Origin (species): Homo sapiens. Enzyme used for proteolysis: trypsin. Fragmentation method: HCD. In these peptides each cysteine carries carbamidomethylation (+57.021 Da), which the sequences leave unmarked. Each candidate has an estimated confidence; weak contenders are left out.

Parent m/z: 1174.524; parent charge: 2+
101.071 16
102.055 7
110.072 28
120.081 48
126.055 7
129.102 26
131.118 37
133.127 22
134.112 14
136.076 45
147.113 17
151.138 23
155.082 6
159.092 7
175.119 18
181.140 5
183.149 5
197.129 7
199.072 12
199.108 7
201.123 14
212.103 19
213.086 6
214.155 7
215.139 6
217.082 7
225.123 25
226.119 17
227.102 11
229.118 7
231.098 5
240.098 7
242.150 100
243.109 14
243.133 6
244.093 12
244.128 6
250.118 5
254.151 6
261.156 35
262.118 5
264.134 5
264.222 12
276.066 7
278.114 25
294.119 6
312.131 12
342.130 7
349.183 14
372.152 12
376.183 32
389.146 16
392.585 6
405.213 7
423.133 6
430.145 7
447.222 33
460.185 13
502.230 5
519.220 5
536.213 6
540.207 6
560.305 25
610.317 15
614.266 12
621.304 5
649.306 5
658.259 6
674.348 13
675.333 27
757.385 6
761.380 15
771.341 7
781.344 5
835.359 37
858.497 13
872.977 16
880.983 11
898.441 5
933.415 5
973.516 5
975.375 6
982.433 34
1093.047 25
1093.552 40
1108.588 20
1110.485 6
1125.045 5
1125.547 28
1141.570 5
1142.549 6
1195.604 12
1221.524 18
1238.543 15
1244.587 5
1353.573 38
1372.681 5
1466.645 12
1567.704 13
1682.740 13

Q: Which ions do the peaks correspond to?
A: 147.113 -> y1 +K; 261.156 -> y2 +N; 376.183 -> y3 +D; 447.222 -> y4 +A; 560.305 -> y5 +L; 675.333 -> y6 +D; 835.359 -> y7 +C; 982.433 -> y8 +F; 1110.485 -> y9 +Q; 1238.543 -> y10 +Q; 1353.573 -> y11 +D; 1466.645 -> y12 +I; 1567.704 -> y13 +T; 1682.740 -> y14 +D; 242.150 -> b2 +LQ; 405.213 -> b3 +Y; 781.344 -> b6 +NFD; 129.102 -> y1-H2O; 244.128 -> y2-NH3; 225.123 -> b2-NH3; 502.230 -> b4-NH3; 649.306 -> b5-NH3; 1221.524 -> b10-NH3; 214.155 -> a2; 197.129 -> int(TI-H2O); 199.072 -> int(DT-H2O); 201.123 -> int(ID-CO); 215.139 -> int(TI); 217.082 -> int(DT); 229.118 -> int(ID); 244.093 -> int(DQ); 250.118 -> int(YN-CO); 262.118 -> int(NF); 276.066 -> int(CD); 278.114 -> int(YN); 372.152 -> int(DQQ); 389.146 -> int(CDL); 423.133 -> int(FCD); 460.185 -> int(CDLA); 519.220 -> int(DQQF); 536.213 -> int(FCDL); 540.207 -> int(YNFD); 101.071 -> Q immonium; 120.081 -> F immonium; 136.076 -> Y immonium

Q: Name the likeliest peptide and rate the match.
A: LQYNFDTIDQQFCDLADNK
Match confidence: secure

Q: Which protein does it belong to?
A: Protein ELYS (AHCTF1, Q8WYP5), residues 1553 to 1571.

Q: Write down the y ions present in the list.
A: y1, y2, y3, y4, y5, y6, y7, y8, y9, y10, y11, y12, y13 and y14.

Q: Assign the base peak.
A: m/z 242.150 is labelled b2, which refers to the first 2 residues (LQ), charge 1+.

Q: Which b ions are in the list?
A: b2, b3 and b6.